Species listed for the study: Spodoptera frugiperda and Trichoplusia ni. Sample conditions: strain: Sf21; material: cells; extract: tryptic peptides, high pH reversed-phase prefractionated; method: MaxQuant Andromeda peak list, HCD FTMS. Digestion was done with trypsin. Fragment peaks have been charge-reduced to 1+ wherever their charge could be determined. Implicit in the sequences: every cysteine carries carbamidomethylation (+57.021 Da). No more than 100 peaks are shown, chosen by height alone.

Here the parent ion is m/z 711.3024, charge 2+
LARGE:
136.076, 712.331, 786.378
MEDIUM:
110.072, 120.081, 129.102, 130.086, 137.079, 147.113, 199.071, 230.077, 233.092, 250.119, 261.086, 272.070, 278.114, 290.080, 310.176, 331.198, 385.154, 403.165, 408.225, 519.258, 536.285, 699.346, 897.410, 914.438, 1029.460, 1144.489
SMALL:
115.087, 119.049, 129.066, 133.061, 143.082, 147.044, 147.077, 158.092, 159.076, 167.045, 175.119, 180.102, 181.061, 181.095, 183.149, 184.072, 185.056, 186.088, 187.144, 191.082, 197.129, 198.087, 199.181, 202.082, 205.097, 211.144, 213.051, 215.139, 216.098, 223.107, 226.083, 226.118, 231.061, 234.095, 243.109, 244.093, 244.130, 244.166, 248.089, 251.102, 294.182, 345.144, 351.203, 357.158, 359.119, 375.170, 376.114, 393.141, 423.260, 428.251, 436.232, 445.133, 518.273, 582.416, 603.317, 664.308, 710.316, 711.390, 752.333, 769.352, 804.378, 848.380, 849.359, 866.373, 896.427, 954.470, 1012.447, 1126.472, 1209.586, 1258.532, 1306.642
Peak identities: 147.113 [y1 +K], 294.182 [y2 +F], 351.203 [y3 +G], 408.225 [y4 +G], 536.285 [y5 +Q], 699.346 [y6 +Y], 786.378 [y7 +S], 914.438 [y8 +Q], 1029.460 [y9 +N[Deamidated]], 1144.489 [y10 +D], 1258.532 [y11 +N], 278.114 [b2 +YN], 393.141 [b3 +D], 129.102 [y1-H2O], 130.086 [y1-NH3], 519.258 [y5-NH3], 769.352 [y7-NH3], 896.427 [y8-H2O], 897.410 [y8-NH3], 1012.447 [y9-NH3], 1126.472 [y10-H2O], 261.086 [b2-NH3], 376.114 [b3-NH3], 250.119 [a2], 158.092 [int(QG-CO)], 186.088 [int(QG)], 198.087 [int(QS-H2O)], 202.082 [int(ND-CO)], 205.097 [int(GF)], 216.098 [int(QS)], 223.107 [int(SY-CO)], 230.077 [int(ND)], 231.061 [int(DN[Deamidated])], 233.092 [int(SY-H2O)], 243.109 [int(QGG)], 244.093 [int(N[Deamidated]Q)], 251.102 [int(SY)], 359.119 [int(DN[Deamidated]Q)], 120.081 [immonium F], 136.076 [immonium Y], 137.079 [immonium Y isotope], 234.095 [int(SY-H2O) isotope]
Top hit: YNDN[Deamidated]QSYQGGFK
Posterior probability: 0.99
Other candidates: none found
PTMs: deamidation on N4 | Molecular formula: C62H84N16O23 | Backbone bonds with an ion: 11 of 11 | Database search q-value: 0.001 | Precursor neutral mass: 1420.590 Da | Order taken from the database: none